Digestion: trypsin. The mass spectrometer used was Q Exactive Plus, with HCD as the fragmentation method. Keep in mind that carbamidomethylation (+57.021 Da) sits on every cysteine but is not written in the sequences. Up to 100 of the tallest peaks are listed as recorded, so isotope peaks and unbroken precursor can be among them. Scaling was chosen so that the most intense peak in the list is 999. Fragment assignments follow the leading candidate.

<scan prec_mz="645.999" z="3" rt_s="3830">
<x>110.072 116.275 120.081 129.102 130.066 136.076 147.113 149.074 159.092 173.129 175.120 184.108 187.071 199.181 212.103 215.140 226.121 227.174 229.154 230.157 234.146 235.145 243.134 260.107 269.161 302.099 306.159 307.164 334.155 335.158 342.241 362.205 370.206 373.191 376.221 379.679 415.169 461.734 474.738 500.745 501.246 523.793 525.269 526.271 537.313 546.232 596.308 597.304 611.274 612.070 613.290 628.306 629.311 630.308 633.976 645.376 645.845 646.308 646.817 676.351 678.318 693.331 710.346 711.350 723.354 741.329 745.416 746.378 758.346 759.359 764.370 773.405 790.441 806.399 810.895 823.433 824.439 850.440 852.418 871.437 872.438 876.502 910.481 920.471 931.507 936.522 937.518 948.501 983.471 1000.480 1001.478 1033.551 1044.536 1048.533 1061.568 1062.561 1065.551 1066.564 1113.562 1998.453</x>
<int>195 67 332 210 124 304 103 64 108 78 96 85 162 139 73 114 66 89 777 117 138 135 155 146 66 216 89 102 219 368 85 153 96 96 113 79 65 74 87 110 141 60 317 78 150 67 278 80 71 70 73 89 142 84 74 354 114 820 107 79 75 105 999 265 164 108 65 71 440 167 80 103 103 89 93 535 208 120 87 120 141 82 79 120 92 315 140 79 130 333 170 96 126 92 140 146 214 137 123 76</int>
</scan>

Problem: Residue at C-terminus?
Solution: The residue is lysine (K).

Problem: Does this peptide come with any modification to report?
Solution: No, nothing to report.

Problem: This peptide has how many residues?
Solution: 16 residues long.

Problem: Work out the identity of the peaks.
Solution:
- y(6), 710.346
- y(7), 823.433
- b(6), 758.346
- b(8), 1000.480
- y(4), 525.269
- y(8), 936.522
- imm Y, 136.076
- y(5), 596.308
- y(6) M+1, 711.350
- y(9), 1065.551
- y(1)-H2O, 129.102
- y(7) M+1, 824.439
- b(8) M+1, 1001.478
- int(EL), 243.134
- y(3), 362.205
- b(2), 260.107
- b(5), 629.311
- b(4), 501.246
- y(8) M+1, 937.518
- int(LL-CO), 199.181
- y(2), 234.146
- b(9), 1113.562
- b(7), 871.437
- int(EL-CO), 215.140
- b(6)-NH3, 741.329
- y(6)-NH3, 693.331
- y(1), 147.113
- y(13)-H2O 2+, 773.405
- int(QLQ), 370.206
- b(3), 373.191
- y(9)-NH3, 1048.533
- y(7)-NH3, 806.399
- int(LL), 227.174
- b(5) M+1, 630.308
- y(4) M+1, 526.271

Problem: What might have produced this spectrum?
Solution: MQLQQELELLNAYQSK (99%)

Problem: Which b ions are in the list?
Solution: b2, b3, b4, b5, b6, b7, b8 and b9.

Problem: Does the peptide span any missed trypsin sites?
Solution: Zero missed sites.

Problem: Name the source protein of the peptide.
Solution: Serine/threonine-protein kinase TAO1 (TAOK1, Q7L7X3), residues 803 to 818.

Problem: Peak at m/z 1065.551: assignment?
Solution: Identity of m/z 1065.551: y(9) - the last 9 residues (ELLNAYQSK), charge 1+.